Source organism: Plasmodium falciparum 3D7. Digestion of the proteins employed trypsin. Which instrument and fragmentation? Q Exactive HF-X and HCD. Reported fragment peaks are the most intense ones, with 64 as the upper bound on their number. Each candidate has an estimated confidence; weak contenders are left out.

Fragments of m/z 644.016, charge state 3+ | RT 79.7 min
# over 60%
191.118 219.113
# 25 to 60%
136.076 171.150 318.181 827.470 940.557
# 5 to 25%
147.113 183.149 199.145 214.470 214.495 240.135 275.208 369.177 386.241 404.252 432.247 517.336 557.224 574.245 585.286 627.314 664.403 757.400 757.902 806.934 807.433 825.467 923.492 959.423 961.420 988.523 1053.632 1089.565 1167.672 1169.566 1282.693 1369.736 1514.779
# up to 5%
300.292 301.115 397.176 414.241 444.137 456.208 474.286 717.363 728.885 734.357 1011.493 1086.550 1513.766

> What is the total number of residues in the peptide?
Peptide length = 17 residues.

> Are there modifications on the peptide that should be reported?
No, none.

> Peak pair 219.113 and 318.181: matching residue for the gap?
The match is valine (V): gap 99.068, residue mass 99.068.

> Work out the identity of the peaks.
147.113: y(1) +K, 275.208: y(2) +K, 404.252: y(3) +E, 517.336: y(4) +I, 664.403: y(5) +F, 827.470: y(6) +Y, 414.241: y(6)^2+, 940.557: y(7) +L, 1053.632: y(8) +L, 1167.672: y(9) +N, 1282.693: y(10) +D, 1369.736: y(11) +S, 728.885: y(12)^2+ +S, 757.400: y(13)^2+ +G, 806.934: y(14)^2+ +V, 219.113: b(2) +AF, 318.181: b(3) +V, 386.241: y(3)-H2O, 1086.550: b(11)-NH3, 191.118: a(2), 171.150: int. VV-CO, 199.145: int. VV, 136.076: Imm-Y, 757.902: y(13)^2+ isotope, 807.433: y(14)^2+ isotope

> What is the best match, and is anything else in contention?
AFVVGSSDNLLYFIEKK (0.99)

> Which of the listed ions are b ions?
b2 and b3.

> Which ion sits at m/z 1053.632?
The peak at m/z 1053.632 is y(8): the last 8 residues (LLYFIEKK), charge 1+.

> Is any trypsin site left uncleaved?
Yes, 1; the enzyme did not cut after K16.